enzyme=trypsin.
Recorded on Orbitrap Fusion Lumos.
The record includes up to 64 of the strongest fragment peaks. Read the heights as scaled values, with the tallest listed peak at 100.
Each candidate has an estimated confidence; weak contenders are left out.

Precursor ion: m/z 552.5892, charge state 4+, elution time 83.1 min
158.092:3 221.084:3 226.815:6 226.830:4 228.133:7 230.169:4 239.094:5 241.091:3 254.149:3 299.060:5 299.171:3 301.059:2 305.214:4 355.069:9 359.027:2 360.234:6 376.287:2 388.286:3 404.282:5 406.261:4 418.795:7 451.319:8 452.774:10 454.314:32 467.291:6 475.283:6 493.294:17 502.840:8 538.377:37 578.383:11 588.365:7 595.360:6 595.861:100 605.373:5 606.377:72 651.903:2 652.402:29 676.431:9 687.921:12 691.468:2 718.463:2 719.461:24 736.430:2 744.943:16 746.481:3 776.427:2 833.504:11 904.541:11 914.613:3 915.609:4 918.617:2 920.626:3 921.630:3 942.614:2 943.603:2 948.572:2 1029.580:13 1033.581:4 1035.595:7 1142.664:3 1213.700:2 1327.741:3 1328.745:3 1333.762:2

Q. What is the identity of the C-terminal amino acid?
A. It is lysine (K).

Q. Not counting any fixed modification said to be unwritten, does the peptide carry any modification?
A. Yes. Modification(s): a TMTpro tag on the N-terminus and a TMTpro tag on K15.

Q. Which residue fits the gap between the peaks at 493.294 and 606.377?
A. The peaks are 113.083 apart, matching leucine or isoleucine (L/I) with residue mass 113.084.

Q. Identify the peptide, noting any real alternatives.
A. (+304.21)-TSLINAISGLTRPQK(+304.21) - 99%

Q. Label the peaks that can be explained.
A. y1 451.319, y3 676.431, y5(2+) 467.291, y8(2+) 595.861, y9(2+) 652.402, y10(2+) 687.921, y11(2+) 744.943, b1 406.261, b2 493.294, b3 606.377, b4 719.461, b5 833.504, b6 904.541, y11-17(2+) 736.430, b2-18 475.283, b3-18 588.365, a3 578.383, a4 691.468, int(IN) 228.133, int(INA) 299.171, tag ion 305.214